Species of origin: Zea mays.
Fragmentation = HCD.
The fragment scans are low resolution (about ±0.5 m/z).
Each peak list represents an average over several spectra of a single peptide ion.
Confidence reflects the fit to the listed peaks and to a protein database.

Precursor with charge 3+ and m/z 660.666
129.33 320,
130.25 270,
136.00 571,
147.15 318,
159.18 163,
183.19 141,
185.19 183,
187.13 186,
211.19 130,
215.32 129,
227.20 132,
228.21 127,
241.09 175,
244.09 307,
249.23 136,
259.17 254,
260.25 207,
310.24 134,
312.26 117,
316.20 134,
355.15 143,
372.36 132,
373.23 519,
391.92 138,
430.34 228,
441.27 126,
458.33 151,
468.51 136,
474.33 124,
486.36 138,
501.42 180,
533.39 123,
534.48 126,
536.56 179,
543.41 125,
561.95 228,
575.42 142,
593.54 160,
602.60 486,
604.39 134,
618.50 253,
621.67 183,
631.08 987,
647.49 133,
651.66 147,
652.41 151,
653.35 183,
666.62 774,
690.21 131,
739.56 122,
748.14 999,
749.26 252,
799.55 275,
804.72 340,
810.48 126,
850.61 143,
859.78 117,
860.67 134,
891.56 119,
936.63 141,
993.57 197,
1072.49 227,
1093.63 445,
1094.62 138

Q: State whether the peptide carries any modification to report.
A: Modifications to report: none.

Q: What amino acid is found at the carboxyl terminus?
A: Lysine, K.

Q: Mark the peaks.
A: y1 +K 147.15; y2 +I 260.25; y5 +SDL 575.42; y7 +HS 799.55; y8 +H 936.63; y9 +G 993.57; y11^2 +PL 602.60; y12^2 +G 631.08; y13^2 +A 666.62; y14^2 +Y 748.14; b3 +GGE 244.09; b5 +EI 486.36; b4-H2O 355.15; b4 or y3 373.23; y15^2 or b16^2 804.72; Y immonium 136.00

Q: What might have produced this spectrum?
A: GGEEIYAGPLGHHSSDLIK, 0.99

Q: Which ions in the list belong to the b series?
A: b3 and b5.

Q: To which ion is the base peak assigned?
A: At m/z 748.14: y14^2, corresponding to the last 14 residues (YAGPLGHHSSDLIK), charge 2+.

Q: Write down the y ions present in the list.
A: y1, y2, y5, y7, y8, y9, y11, y12, y13 and y14.